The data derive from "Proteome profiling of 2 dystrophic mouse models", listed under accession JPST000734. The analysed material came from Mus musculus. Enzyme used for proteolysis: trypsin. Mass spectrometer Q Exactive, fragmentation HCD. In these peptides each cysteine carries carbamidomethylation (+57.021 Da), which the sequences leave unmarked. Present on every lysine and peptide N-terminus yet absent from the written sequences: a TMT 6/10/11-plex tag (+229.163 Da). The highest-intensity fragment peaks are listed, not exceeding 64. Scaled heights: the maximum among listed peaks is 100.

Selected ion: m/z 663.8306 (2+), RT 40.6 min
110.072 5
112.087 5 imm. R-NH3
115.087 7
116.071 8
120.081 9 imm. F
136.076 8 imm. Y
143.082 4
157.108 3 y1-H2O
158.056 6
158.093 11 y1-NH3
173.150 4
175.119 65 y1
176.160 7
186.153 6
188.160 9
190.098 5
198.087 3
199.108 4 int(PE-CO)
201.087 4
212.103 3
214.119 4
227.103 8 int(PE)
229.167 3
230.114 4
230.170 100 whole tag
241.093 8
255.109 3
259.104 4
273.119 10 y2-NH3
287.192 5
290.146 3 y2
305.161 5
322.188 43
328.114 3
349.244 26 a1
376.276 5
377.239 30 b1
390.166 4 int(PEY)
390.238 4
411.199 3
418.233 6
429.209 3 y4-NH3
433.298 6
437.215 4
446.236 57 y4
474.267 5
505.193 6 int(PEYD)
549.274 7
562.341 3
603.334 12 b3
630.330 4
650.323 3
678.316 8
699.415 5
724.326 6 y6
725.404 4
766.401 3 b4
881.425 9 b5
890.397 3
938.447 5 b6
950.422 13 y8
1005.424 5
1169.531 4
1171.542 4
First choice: FPEYDGVDR
Estimated confidence: 99%
Chemical formula: C57[13C]4H88N13[15N]O19; Theoretical neutral mass: 1325.6455 Da; Mass error: +0.9 ppm; Matched intensity: 63%; Bonds covered: 7 of 8; From protein: Calsequestrin-1 (Casq1, O09165); Protein positions: 40-48; Observed mass: 1325.647 Da; Termini: one end was not made by the enzyme